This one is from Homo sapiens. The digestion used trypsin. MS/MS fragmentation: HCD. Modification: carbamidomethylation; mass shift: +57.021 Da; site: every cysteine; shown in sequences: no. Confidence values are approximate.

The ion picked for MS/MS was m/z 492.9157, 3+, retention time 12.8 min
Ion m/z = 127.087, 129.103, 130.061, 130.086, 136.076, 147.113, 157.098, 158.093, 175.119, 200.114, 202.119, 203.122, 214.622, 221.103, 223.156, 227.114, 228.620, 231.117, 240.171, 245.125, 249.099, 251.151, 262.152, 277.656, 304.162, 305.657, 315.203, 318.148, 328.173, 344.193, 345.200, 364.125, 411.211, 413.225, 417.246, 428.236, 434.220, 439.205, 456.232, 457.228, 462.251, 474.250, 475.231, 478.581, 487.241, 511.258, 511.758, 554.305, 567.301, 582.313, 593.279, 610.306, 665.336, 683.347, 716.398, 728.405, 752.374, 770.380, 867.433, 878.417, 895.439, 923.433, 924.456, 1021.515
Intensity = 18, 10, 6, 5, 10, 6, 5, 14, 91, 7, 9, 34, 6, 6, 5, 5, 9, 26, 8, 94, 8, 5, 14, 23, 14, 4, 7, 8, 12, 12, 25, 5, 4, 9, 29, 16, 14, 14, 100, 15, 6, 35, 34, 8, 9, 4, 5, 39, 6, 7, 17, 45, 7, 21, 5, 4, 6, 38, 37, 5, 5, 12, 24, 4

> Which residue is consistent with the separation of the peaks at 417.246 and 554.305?
Between the peaks lies a gap of 137.059, matching histidine (H), for which the residue mass is 137.059.

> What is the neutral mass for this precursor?
Taking the proton mass 1.00728 off the m/z and then multiplying by 3 gives 1475.725 Da.

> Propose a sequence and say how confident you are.
(carb)-RQQPGPSEHIER (near certain)

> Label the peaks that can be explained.
456.232 (b3); 175.119 (y1); 610.306 (b5); 554.305 (y4); 770.380 (y6); 867.433 (y7); 417.246 (y3); 924.456 (y8); 277.656 (y4 2+); 683.347 (y5); 593.279 (b5-NH3); 428.236 (a3); 158.093 (y1-NH3); 434.220 (y7 2+); 439.205 (b3-NH3); 304.162 (y2); 328.173 (b2); 923.433 (b8); 487.241 (p-NH3 3+); 228.620 (b3 2+); 200.114 (b1); 582.313 (a5); 665.336 (y5-H2O); 752.374 (y6-H2O); 511.758 (y9 2+ isotope); 223.156 (internal HI-CO); 251.151 (internal HI); 895.439 (a8); 1021.515 (y9); 511.258 (y9 2+); 305.657 (b5 2+)

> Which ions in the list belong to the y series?
y1, y2, y3, y4, y5, y6, y7, y8 and y9.

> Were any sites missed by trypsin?
missed=1; after R1.